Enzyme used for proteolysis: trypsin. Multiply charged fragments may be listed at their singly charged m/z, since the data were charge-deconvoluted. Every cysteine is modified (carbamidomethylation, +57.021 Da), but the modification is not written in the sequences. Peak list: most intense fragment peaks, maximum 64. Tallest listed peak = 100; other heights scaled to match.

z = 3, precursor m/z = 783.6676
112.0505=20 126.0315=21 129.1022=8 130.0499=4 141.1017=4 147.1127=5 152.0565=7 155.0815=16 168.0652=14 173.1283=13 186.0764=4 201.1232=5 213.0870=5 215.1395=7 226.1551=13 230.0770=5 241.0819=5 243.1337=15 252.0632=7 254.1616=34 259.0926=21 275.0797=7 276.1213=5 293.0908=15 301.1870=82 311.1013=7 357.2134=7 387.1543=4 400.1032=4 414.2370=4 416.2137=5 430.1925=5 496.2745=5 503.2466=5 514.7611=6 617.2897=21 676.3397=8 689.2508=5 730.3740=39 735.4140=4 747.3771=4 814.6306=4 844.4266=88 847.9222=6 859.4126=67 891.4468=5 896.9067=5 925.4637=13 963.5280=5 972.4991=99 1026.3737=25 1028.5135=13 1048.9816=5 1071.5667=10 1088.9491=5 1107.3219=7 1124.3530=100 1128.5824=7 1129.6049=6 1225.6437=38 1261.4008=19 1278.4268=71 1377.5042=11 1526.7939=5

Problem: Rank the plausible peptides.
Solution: RPS(ph)DDEDDNPGVIEINSDPGK
Posterior probability: 99%
Could also be: none

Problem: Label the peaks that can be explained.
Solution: {"129.1022": "y1-18", "147.1127": "y1", "155.0815": "internal PG", "213.0870": "internal DP", "215.1395": "internal IE-28", "230.0770": "internal DN", "243.1337": "internal IE", "254.1616": "b2", "301.1870": "y3", "416.2137": "y4", "430.1925": "internal INSD", "496.2745": "internal PGVIE", "503.2466": "y5", "617.2897": "y6", "689.2508": "b12^2+", "730.3740": "y7", "859.4126": "y8", "972.4991": "y9", "1026.3737": "b9-98", "1071.5667": "y10", "1107.3219": "b9-17", "1124.3530": "b9", "1128.5824": "y11", "1225.6437": "y12", "1261.4008": "b11-17", "1278.4268": "b11", "1377.5042": "b12"}

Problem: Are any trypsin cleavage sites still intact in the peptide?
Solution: No missed cleavages.

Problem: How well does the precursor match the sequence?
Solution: The calculated m/z equals 783.6675; accordingly, the error equals +0.2 ppm.